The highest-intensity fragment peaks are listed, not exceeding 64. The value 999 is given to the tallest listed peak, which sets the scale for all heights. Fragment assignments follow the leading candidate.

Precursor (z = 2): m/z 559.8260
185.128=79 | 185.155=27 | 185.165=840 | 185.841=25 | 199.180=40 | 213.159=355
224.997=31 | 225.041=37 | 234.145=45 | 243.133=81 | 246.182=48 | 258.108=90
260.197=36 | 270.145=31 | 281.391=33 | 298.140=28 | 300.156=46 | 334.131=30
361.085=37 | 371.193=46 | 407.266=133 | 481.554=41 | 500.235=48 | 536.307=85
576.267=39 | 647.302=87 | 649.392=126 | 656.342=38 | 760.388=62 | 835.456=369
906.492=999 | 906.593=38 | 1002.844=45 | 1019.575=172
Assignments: 260.197 (y2 +LK); 407.266 (y3 +F); 536.307 (y4 +E); 649.392 (y5 +L); 835.456 (y7 +GE); 906.492 (y8 +A); 1019.575 (y9 +L); 213.159 (b2 +VL); 185.165 (a2); 185.128 (internal LA); 243.133 (internal EL); 258.108 (internal AGE); 300.156 (internal GEL); 371.193 (internal LAGE)
Call: VLAGELEFLK
Match confidence: 99%
Other contenders: none
Mods: none
Monoisotopic mass: 1117.6383 Da
Mass error: -0.8 ppm
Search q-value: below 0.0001
Protein match: Ribonuclease R (rnr, Q8KF23)
Residues: 182-191
Species: Chlorobaculum tepidum
Observed mass: 1117.637 Da
Order not shown by the fragments: G4-E5, L9-K10

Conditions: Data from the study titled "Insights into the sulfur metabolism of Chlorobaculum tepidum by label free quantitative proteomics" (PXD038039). Derived from Chlorobaculum tepidum TLS. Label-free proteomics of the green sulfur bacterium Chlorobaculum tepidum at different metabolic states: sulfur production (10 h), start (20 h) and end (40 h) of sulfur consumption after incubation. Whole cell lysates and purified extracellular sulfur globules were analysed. Conditions of this sample: material: whole cell lysate; time: 40 hours post incubation. Protease: trypsin. How were the ions fragmented? By HCD.